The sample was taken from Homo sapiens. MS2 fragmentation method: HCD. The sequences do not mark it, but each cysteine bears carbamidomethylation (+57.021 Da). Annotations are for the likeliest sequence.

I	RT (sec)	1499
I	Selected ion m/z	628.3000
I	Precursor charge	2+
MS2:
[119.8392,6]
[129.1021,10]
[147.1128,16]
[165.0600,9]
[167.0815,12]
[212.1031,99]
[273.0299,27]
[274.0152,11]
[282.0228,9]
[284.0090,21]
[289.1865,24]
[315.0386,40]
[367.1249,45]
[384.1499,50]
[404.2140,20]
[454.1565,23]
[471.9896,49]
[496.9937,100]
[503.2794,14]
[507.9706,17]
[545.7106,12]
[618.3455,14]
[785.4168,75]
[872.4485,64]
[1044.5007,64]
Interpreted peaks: [(147.1128, "y1+"), (289.1865, "y3+"), (404.2140, "y4+"), (503.2794, "y5+"), (785.4168, "y8+"), (872.4485, "y9+"), (1044.5007, "y11+"), (212.1031, "b2+"), (384.1499, "b4+"), (129.1021, "y1-H2O+"), (367.1249, "b4-NH3+"), (454.1565, "b5-NH3+")]
Shortlist:
  PNGDSPANVDAAK | very strong
Modified residues: none | Explained intensity: 61% | Backbone bonds with an ion: 7 of 12 | Protein's organism: Homo sapiens